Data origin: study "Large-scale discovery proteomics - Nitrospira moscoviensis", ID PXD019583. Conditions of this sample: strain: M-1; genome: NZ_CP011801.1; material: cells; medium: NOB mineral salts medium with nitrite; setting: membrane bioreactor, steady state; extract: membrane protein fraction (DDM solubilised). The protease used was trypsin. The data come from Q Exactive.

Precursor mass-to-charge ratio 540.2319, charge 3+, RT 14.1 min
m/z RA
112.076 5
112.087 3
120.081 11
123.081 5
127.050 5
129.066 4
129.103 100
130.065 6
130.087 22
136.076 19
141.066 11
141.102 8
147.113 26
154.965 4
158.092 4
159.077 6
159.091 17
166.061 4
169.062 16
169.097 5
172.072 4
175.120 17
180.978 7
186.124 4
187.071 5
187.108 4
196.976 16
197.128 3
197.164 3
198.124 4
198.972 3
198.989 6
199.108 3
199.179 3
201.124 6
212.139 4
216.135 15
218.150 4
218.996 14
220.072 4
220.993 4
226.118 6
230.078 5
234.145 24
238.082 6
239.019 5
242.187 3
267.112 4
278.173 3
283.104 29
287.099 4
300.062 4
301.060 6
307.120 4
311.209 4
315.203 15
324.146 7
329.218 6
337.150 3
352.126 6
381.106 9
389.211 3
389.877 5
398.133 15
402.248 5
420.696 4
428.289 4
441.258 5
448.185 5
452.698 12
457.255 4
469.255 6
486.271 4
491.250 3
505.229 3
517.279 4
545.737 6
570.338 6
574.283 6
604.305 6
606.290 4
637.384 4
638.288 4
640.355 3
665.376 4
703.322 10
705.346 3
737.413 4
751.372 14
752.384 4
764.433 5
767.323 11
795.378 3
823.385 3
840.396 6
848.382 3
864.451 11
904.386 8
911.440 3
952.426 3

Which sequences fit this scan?
EGNDLWHEM[Oxidation]QESK (0.99)

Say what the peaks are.
129.10: y1-H2O | 283.10: b3-H2O | 147.11: y1 | 234.15: y2 | 130.09: y1-NH3 | 159.09: immonium W | 169.06: b2-H2O | 216.14: y2-H2O | 398.13: b4-H2O | 452.70: y7++ | 767.32: y6 | 904.39: y7 | 545.74: y8++ | 574.28: y5-CH4SO | 159.08: a2 | 187.07: b2 | 638.29: y5 | 287.10: internal-GND | 420.70: y7-CH4SO++ | 491.25: y4